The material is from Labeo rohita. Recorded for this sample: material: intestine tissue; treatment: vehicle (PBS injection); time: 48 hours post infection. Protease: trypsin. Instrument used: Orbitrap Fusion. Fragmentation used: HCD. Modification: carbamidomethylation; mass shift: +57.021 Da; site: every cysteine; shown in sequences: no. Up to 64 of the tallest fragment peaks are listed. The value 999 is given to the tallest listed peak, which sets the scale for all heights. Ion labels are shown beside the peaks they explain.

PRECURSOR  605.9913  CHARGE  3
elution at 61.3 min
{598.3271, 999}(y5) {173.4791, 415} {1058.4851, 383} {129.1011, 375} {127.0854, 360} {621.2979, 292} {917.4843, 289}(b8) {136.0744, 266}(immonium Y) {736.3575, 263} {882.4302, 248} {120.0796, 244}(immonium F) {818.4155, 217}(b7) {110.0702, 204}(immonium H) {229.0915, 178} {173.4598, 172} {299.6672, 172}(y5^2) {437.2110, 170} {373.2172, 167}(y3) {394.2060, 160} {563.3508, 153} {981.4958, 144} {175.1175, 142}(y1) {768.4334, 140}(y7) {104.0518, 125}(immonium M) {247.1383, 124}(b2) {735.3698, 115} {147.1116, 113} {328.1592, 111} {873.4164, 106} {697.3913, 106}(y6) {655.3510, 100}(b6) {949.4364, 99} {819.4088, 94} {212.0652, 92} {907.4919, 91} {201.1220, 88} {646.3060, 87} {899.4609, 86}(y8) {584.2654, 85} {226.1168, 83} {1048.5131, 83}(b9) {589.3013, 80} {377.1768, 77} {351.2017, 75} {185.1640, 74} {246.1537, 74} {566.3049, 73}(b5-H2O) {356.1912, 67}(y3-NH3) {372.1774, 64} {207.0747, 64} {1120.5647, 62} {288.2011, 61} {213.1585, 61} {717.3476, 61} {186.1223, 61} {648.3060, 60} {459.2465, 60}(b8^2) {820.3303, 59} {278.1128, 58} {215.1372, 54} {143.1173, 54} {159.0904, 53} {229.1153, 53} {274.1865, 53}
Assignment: FVHTVAYVMAVPQPTR (confidence 99%)
Chemical formula: C84H130N22O21S; Calculated monoisotopic mass: 1814.9502 Da; Mass error: +1.1 ppm; Share of listed intensity explained: 39%; Backbone bonds with an ion: 9 of 15; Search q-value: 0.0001; Observed mass: 1814.952 Da
Likely also present: NNVFNLETMK (2+), giving y1 147.1116, b2 229.0915, b3 328.1592, y6 735.3698, y7 882.4302, y8 981.4958